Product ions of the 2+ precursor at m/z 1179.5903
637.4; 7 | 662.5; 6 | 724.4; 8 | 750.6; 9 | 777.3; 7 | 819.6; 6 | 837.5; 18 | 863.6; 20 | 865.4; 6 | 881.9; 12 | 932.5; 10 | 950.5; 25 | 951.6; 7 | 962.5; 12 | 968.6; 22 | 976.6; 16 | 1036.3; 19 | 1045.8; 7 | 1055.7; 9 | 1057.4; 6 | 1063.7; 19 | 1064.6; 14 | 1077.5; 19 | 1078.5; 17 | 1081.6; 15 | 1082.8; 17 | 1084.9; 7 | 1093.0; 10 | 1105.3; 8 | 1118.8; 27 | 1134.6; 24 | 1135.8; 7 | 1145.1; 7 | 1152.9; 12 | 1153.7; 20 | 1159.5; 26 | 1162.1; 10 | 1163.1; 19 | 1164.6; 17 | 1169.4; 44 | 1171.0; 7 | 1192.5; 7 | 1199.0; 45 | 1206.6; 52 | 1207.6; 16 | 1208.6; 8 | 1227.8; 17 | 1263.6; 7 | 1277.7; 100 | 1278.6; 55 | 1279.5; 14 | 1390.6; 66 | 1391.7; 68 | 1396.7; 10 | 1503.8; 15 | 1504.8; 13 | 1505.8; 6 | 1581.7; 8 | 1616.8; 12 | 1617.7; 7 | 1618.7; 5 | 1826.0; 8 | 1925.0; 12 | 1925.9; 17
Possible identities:
1) SSLPDELLIIAEDNADEVMGVK (confident)
Chemical formula: C101H168N24O38S
Calculated mass: 2357.1672 Da
Intensity explained: 61%
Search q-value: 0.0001
Observed mass: 2357.166 Da
Labelled peaks:
662.5,y6
777.3,y7
962.5,y9
1077.5,y10
1206.6,y11
1277.7,y12
1390.6,y13
1503.8,y14
1616.8,y15
865.4,y16(2+)
1036.3,y19(2+)
968.6,b9
1081.6,b10
1152.9,b11
1396.7,b13
1581.7,b15
1826.0,b17
1925.0,b18
724.4,b7-H2O
837.5,b8-H2O
950.5,b9-H2O
1063.7,b10-H2O
1134.6,b11-H2O
1263.6,b12-H2O
951.6,b9-H2O isotope
1064.6,b10-H2O isotope
1207.6,y11 isotope
1278.6,y12 isotope
1391.7,y13 isotope
1504.8,y14 isotope
1617.7,y15 isotope
1925.9,b18 isotope

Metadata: organism=Eubacterium limosum. The sample: strain: ATCC 8486; genome: CP019962.1; material: cells; treatment: gamma-butyrobetaine as growth substrate; dose: 50 mM; medium: defined anaerobic low salt medium. Digestion protease: trypsin. The mass spectrometer was Orbitrap Fusion. Low-resolution MS/MS; allow 0.5 m/z on fragment masses.